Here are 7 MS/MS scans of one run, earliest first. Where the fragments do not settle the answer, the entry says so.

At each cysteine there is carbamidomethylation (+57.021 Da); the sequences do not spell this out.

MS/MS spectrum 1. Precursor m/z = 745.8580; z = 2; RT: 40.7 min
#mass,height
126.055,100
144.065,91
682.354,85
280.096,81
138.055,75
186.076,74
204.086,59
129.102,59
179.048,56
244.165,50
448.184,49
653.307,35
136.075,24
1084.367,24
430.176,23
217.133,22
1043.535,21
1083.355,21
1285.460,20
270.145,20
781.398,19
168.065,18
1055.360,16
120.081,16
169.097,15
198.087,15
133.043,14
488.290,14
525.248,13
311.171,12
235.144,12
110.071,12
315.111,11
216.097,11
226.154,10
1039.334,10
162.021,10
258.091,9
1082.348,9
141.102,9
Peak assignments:
133.043 imm(C(cam))
136.075 imm(Y)
179.048 y1
235.144 a2
270.145 internal PAT
280.096 y2
315.111 internal PCG
430.176 y4-H2O
448.184 y4
488.290 b4
525.248 internal PCGPI
653.307 internal PCGPIQ
1043.535 b9
Peptide: VYKPCGPIQPATC
Conf.: fairly confident, 85%
Modifications: only the fixed ones
Mass error: -2.9 ppm
Explained intensity: 30%
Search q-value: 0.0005
Protein match: Mucin-5B (MUC5B, Q9HC84)
Species: Homo sapiens
Order not fixed by the main ion series: V1-P4, C5-Q9, P10-A11

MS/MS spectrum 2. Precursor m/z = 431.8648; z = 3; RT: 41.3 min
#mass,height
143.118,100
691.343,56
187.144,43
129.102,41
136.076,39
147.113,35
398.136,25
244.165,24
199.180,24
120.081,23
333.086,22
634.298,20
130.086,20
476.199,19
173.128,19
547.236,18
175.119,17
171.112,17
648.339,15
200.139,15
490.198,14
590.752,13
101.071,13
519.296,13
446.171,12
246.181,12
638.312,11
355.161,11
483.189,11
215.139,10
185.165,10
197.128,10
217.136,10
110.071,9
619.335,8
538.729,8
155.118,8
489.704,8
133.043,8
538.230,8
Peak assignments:
129.102 y1-H2O
130.086 y1-NH3
133.043 imm(C(cam))
147.113 y1
173.128 a2
244.165 y2
489.704 y9-H2O 2+
490.198 y9-NH3 2+
538.230 y10-H2O 2+
538.729 y10-NH3 2+
547.236 y10 2+
590.752 y11 2+
634.298 y6-H2O
Peptide: LSPSCPDALAPK with a calcium ion in place of two protons (+37.947 Da) (unlocalised)
Conf.: tentative, 40%

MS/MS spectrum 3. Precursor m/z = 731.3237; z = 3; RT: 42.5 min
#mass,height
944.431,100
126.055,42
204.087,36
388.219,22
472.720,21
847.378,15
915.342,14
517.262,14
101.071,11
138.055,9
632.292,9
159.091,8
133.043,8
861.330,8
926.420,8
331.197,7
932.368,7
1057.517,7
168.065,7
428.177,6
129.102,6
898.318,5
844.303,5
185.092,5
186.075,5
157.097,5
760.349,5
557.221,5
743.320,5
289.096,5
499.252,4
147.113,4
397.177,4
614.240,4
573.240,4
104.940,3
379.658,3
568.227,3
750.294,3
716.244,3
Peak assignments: none
Peptide: unknown

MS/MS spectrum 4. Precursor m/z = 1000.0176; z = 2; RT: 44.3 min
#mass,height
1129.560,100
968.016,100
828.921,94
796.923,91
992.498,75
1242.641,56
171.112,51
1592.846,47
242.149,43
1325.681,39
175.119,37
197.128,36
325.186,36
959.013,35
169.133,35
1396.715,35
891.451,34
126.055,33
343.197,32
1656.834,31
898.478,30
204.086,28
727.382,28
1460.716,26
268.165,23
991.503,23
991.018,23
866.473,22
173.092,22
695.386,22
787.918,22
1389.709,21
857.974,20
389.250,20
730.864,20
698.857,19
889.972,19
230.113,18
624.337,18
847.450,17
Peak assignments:
169.133 internal PV-CO
171.112 b2
173.092 internal AT
175.119 y1
197.128 internal PV
230.113 internal GAT
242.149 b3
268.165 internal PVA
325.186 b4-H2O
343.197 b4
389.250 y3
698.857 y11-CH4SO 2+
730.864 y11 2+
796.923 y13-CH4SO 2+
828.921 y13 2+
891.451 y6
968.016 precursor-CH4SO 2+
991.018 precursor-H2O 2+
991.503 precursor-NH3 2+
992.498 y7
1129.560 y8
1242.641 y9
1325.681 y10-CH4SO
1396.715 y11-CH4SO
1460.716 y11
1592.846 y13-CH4SO
1656.834 y13
Peptide: LGATPVAM[+15.9949]LHTNN[+203.0794]ATLR
Conf.: tentative, 45%
Close rivals: LGATPVAM[+15.9949]LHTN[+203.0794]NATLR - tentative, 45%
Protein match: BPI fold-containing family B member 2 (BPIFB2, Q8N4F0)
Species: Homo sapiens

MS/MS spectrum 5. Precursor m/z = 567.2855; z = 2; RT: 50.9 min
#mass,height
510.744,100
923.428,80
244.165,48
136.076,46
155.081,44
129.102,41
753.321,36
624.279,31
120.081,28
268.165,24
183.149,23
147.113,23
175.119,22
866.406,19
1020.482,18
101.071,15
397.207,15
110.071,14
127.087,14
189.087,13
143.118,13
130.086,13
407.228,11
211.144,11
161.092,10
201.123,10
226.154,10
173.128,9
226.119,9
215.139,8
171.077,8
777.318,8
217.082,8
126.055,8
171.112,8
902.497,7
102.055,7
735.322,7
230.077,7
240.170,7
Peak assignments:
102.055 imm(E)
127.087 internal PG-CO
129.102 y1-H2O
130.086 y1-NH3
136.076 imm(Y)
143.118 internal GL-CO
147.113 y1
155.081 internal PG
171.112 internal GL
183.149 a2
211.144 b2
226.154 y2-H2O
240.170 a3
244.165 y2
268.165 b3
397.207 internal PGLE
407.228 y3
510.744 y9 2+
624.279 y5
753.321 y6
866.406 y7
923.428 y8
1020.482 y9
Peptide: LPGLEGCYPK
Conf.: confident, 99%
Modifications: only the fixed ones
Mass error: -2.0 ppm
Explained intensity: 77%
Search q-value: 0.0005
Protein match: Mucin-5B (MUC5B, Q9HC84)
Species: Homo sapiens
Order not fixed by the main ion series: G6-C7

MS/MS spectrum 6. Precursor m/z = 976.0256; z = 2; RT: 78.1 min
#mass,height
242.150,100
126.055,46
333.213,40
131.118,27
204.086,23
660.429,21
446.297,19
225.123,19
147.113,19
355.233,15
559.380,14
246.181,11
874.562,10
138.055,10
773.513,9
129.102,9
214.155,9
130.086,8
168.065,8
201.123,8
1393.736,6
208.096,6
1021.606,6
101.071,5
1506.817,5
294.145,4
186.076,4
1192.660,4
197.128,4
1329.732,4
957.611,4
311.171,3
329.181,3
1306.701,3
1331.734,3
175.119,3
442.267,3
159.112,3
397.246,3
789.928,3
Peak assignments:
101.071 imm(Q)
129.102 y1-H2O
130.086 y1-NH3
147.113 y1
201.123 internal LS
214.155 a2
225.123 b2-NH3
242.150 b2
246.181 y2
311.171 internal QLS-H2O
329.181 internal QLS
333.213 y3
355.233 b3
442.267 b4
446.297 y4
559.380 y5
660.429 y6
773.513 y7
874.562 y8
1192.660 y11
Peptide: LQLSN[+203.0794]GNM[+15.9949]TLTLLSVK
Conf.: leaning, 65%
Close rivals: LQLS[+203.0794]NGNM[+15.9949]TLTLLSVK - doubtful, 20%
Protein match: Cell adhesion molecule CEACAM6 (CEACAM6, P40199)
Species: Homo sapiens

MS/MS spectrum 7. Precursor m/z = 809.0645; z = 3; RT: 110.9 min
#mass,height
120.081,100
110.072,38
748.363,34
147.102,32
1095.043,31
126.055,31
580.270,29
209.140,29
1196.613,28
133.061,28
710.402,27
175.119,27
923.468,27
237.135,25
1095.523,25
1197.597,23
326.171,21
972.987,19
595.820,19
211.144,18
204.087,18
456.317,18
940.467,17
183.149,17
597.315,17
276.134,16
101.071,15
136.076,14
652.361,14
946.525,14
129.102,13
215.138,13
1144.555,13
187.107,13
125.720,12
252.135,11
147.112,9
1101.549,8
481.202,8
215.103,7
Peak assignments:
101.071 imm(Q)
110.072 imm(H)
120.081 imm(F)
175.119 y1
187.107 internal DV-CO
209.140 a2
215.103 internal DV
237.135 b2
276.134 internal FQ
481.202 b4
580.270 b5
597.315 y4
710.402 y5
748.363 b7
923.468 y16 2+
972.987 y17 2+
1095.043 y19 2+
1144.555 y20 2+
Peptide: HVEDVPAFQALGSLNDLQFFR, carrying a sodium ion in place of a proton (+21.982 Da) at an undetermined site
Conf.: tentative, 40%

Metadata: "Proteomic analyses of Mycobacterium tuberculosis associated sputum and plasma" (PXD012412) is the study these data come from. The study's record names Mycobacterium tuberculosis and Homo sapiens. Proteomic survey of sputum and blood plasma from people with active tuberculosis, latent tuberculosis and healthy individuals, aiming to find biomarkers that distinguish infection outcomes. Conditions of this sample: extract: FASP tryptic digest. Protein cleavage by trypsin. The spectra come from Q Exactive, and fragmentation was by HCD.